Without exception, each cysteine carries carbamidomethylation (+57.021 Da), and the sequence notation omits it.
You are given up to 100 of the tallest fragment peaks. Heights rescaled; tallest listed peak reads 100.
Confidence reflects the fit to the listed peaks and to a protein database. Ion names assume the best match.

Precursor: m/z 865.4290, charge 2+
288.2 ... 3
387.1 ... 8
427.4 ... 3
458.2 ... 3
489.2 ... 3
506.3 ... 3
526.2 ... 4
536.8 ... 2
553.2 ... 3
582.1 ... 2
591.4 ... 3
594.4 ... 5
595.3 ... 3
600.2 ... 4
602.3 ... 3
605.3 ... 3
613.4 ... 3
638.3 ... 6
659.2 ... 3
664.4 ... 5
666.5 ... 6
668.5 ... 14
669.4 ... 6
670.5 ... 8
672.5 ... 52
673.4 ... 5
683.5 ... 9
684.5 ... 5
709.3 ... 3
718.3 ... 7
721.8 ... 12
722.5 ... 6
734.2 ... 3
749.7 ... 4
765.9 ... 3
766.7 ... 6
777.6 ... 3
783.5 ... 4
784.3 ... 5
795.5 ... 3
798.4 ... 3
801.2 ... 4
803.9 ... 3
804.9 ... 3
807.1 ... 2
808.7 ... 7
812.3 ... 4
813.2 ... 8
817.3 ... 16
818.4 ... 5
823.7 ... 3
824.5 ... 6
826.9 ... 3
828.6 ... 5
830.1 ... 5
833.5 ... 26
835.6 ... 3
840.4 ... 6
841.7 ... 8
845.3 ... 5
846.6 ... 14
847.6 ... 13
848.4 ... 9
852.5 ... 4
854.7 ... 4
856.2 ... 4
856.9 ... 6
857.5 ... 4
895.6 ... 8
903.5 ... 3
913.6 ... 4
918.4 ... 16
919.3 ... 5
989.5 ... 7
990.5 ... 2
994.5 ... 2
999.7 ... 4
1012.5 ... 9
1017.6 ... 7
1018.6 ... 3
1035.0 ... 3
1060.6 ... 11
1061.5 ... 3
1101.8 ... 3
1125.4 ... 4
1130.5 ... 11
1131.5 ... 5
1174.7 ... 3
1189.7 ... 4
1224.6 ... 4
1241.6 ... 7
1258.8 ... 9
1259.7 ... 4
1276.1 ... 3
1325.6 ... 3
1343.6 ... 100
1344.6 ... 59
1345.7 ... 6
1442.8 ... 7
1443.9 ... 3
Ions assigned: 506.3 y4, 605.3 y5 +V, 718.3 y6 +L, 817.3 y7 +V, 989.5 y9 +TA, 1060.6 y10 +A, 1189.7 y11 +E, 1343.6 y13 +PG, 672.5 y13(2+), 1442.8 y14 +V, 721.8 y14(2+), 288.2 b3 +SAE, 387.1 b4 +V, 1012.5 b11, 1224.6 b13 +LV, 1325.6 y13-18, 994.5 b11-18, 818.4 y7 M+1, 990.5 y9 M+1, 1061.5 y10 M+1, 1344.6 y13 M+1, 1443.9 y14 M+1
Sequence: SAEVPGEATAVLVDEDK
Conf.: good
Calculated monoisotopic mass: 1728.8418 Da; Matched intensity: 44%; Protein match: Ribulose bisphosphate carboxylase/oxygenase activase, chloroplastic (KP509_28G001900, A0A8T2RAE8); Organism: Ceratopteris richardii; Order not shown by the fragments: S1-E3, P5-G6, T9-A10, D14-K17

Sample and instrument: The sample was sourced from Ceratopteris richardii. Sample conditions: run type: fraction series; material: frond extract; extract: native extract, size exclusion chromatography. The peptides result from digestion with trypsin. Data were collected on Orbitrap Fusion. Expect fragment mass errors of up to 0.5 m/z.